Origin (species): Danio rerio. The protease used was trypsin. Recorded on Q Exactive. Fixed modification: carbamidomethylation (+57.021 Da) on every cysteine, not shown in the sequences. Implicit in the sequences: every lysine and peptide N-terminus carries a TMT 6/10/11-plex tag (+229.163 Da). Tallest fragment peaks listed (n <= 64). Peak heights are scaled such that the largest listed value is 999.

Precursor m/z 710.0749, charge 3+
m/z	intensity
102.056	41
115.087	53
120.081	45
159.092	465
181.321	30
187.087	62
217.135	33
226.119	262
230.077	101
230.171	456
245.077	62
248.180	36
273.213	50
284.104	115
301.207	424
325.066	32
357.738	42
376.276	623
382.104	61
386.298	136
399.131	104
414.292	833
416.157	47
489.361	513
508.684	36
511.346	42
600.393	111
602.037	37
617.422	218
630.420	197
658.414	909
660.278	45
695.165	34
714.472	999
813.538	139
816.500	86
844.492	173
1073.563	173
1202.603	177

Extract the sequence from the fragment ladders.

At charge 3+, a precursor m/z of 710.0749 gives a neutral mass of 2127.203 Da.

y series, C-terminal residue first, counted from water plus a proton (19.018):
y1 376.276: +357.258 = K(+229.16)
y2 489.361: +113.085 = L/I
y3 617.422: +128.061 = Q
y4 714.472: +97.050 = P
y5 813.538: +99.066 = V
Gap between the last y ion and the whole peptide (MH+): 1314.67 = residues left unassigned

b-ion series, N-terminus onward, starting at 1.007 (a proton):
b1 301.207: +300.200 = A with the terminal +229.16
b2 414.292: +113.085 = L/I
b3 511.346: +97.054 = P
b4 658.414: +147.068 = F
b5 844.492: +186.078 = W
b7 1073.563: +229.071 = a mass that would fit D + N
b8 1202.603: +129.040 = E

b 1202.603 plus y 813.538 differs from the neutral mass plus two protons by 113.08 = L/I

Reading, N- to C-terminus: ALPFW[gap 229.071]ELVPQLK (unresolved stretches are given as masses). L is written for L/I.

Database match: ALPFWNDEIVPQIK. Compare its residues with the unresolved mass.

229.071 Da is ND, whose residues add up to 229.070.
Total: 2127.213 Da calculated, 2127.203 Da from the precursor.

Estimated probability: 0.99
Ion assignments: 376.28 y1, 489.36 y2, 617.42 y3, 714.47 y4, 357.74 y4++, 813.54 y5, 301.21 b1, 414.29 b2, 511.35 b3, 658.41 b4, 844.49 b5, 1073.56 b7, 1202.60 b8, 600.39 y3-NH3, 273.21 a1, 386.30 a2, 630.42 a4, 816.50 a5, 226.12 internal PQ, 230.08 internal ND, 245.08 internal DE, 416.16 internal WND, 660.28 internal PFWND, 102.06 E immonium, 120.08 F immonium, 159.09 W immonium, 230.17 cleaved tag